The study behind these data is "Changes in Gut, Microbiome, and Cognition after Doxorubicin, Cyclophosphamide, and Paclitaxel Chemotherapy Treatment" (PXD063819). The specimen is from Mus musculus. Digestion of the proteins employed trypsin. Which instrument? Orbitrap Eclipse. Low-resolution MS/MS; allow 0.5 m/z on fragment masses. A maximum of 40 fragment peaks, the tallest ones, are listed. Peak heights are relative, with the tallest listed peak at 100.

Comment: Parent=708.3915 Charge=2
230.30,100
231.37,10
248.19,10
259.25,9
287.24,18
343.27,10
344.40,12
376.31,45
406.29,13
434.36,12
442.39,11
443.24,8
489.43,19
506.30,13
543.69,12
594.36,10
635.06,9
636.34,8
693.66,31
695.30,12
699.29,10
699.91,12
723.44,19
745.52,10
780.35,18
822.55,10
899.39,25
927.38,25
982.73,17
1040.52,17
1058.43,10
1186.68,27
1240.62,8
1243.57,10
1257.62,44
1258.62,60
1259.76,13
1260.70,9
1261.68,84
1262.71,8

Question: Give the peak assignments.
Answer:
m/z 376.31: y1
m/z 489.43: y2
m/z 636.34: y3
m/z 693.66: y4
m/z 822.55: y5
m/z 982.73: y6
m/z 287.24: b1
m/z 434.36: b2
m/z 594.36: b3
m/z 723.44: b4
m/z 780.35: b5
m/z 927.38: b6
m/z 1040.52: b7
m/z 259.25: a1
m/z 406.29: a2
m/z 699.29: precursor-H2O^2

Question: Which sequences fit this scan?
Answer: [TMT6plex]-GFC[Carbamidomethyl]EGFLK[TMT6plex], almost certain

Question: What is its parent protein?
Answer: Endoplasmic reticulum resident protein 27 (Erp27, Q9D8U3), residues 247 to 254.